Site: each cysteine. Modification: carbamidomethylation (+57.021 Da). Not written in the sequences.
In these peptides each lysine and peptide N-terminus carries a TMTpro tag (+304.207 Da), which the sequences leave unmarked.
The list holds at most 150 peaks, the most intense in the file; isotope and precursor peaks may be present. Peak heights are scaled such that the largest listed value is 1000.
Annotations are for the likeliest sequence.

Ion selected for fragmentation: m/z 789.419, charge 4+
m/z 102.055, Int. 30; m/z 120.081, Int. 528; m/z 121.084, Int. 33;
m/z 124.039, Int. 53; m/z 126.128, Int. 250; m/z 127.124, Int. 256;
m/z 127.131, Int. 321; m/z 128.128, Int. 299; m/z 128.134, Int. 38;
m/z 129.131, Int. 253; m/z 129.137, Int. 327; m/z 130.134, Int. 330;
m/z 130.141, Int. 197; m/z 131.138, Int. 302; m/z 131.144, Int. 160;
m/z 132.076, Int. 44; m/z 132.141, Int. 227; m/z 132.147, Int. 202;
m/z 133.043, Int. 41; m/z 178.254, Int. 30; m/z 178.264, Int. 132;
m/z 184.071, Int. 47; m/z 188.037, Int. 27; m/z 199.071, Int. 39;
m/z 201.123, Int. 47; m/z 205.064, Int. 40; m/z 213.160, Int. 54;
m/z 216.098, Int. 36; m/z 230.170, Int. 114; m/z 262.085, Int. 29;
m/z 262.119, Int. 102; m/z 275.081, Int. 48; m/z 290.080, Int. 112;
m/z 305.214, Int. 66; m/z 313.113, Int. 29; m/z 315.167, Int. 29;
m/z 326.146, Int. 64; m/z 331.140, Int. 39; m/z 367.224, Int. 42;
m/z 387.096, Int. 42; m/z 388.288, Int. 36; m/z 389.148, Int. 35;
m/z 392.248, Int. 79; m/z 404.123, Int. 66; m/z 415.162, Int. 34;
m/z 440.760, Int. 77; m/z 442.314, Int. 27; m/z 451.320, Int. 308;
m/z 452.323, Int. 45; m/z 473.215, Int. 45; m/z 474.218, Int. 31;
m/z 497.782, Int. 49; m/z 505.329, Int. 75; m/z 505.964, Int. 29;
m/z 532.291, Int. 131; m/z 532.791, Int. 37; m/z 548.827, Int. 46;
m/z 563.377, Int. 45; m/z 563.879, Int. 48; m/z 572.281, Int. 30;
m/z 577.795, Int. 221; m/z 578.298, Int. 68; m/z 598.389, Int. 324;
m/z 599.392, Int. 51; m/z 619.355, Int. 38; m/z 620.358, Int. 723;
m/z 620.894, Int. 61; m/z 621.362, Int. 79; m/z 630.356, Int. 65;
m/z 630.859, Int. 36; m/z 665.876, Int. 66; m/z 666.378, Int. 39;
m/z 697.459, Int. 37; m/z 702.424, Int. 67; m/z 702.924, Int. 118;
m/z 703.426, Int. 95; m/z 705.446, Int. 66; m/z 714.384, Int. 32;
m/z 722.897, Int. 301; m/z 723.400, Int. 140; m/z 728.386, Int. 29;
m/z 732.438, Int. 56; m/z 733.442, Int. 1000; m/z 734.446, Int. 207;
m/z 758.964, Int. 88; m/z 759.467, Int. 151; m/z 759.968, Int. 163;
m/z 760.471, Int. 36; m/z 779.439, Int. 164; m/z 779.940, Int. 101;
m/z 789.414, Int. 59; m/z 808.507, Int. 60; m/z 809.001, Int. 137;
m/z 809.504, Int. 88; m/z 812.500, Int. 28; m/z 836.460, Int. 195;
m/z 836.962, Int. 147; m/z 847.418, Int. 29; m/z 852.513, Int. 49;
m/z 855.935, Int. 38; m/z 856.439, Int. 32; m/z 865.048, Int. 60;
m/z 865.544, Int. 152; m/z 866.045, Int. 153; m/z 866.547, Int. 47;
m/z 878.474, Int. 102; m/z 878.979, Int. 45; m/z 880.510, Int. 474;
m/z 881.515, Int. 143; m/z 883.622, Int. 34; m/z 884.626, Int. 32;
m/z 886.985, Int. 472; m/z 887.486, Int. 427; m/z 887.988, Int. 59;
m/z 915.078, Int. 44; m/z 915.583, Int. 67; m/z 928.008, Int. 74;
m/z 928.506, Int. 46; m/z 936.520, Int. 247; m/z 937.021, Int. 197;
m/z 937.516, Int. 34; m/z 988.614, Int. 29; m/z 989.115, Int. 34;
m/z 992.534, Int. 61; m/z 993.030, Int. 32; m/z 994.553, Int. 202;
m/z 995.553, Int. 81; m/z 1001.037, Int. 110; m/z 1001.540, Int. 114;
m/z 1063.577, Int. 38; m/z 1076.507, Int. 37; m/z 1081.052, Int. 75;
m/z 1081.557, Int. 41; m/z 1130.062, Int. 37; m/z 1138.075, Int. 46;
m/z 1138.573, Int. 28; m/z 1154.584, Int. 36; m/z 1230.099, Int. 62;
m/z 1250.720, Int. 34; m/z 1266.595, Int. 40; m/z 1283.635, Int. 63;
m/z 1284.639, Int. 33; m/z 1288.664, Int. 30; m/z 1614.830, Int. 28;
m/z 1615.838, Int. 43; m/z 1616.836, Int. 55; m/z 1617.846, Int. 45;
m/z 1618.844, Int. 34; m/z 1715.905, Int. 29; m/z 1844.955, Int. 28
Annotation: 102.055 Imm-E | 120.081 Imm-F | 121.084 Imm-F isotope | 126.128 reporter | 127.124 reporter | 127.131 reporter | 128.128 reporter | 128.134 reporter | 129.131 reporter | 129.137 reporter | 130.134 reporter | 130.141 reporter | 131.138 reporter | 131.144 reporter | 132.141 reporter | 132.147 reporter | 133.043 Imm-C(cam) | 201.123 internal VT | 216.098 internal TN | 262.085 internal CE-CO | 262.119 internal FN | 275.081 internal NC | 290.080 internal CE | 305.214 cleaved tag | 315.167 internal VTN | 389.148 internal CEV | 392.248 b1 | 404.123 internal NCE | 451.320 y1 | 452.323 y1 isotope | 505.329 b2 | 548.827 y6²⁺ | 598.389 y2 | 599.392 y2 isotope | 620.358 b3 | 621.362 b3 isotope | 630.356 y7²⁺ | 630.859 y7²⁺ isotope | 665.876 y8²⁺ | 666.378 y8²⁺ isotope | 697.459 y3 | 705.446 a4 | 714.384 y9-NH3²⁺ | 722.897 y9²⁺ | 723.400 y9²⁺ isotope | 733.442 b4 | 734.446 b4 isotope | 779.439 y10²⁺ | 779.940 y10²⁺ isotope | 789.414 precursor⁴⁺ | 836.460 y11²⁺ | 836.962 y11²⁺ isotope | 852.513 a5 | 878.474 y12-NH3²⁺ | 878.979 y12-NH3²⁺ isotope | 880.510 b5 | 881.515 b5 isotope | 886.985 y12²⁺ | 887.486 y12²⁺ isotope | 887.988 y12²⁺ 2nd isotope | 928.008 y13-NH3²⁺ | 928.506 y13-NH3²⁺ isotope | 936.520 y13²⁺ | 937.021 y13²⁺ isotope | 937.516 y13²⁺ 2nd isotope | 992.534 y14-NH3²⁺ | 993.030 y14-NH3²⁺ isotope | 994.553 b6 | 995.553 b6 isotope | 1001.037 y14²⁺ | 1001.540 y14²⁺ isotope | 1081.052 y15²⁺ | 1081.557 y15²⁺ isotope | 1138.075 y16²⁺ | 1138.573 y16²⁺ isotope | 1154.584 b7 | 1266.595 b8-NH3 | 1283.635 b8 | 1284.639 b8 isotope
Top hit: SLDLFNCEVTNLNAYRENVFK [0.99]
Formula: C128[13C]14H222N32[15N]4O42S
Share of listed intensity explained: 74%

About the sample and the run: The sample was sourced from Mus musculus. Recorded for this sample: material: heart. The sample was digested using trypsin. Setup: Orbitrap Fusion Lumos, HCD.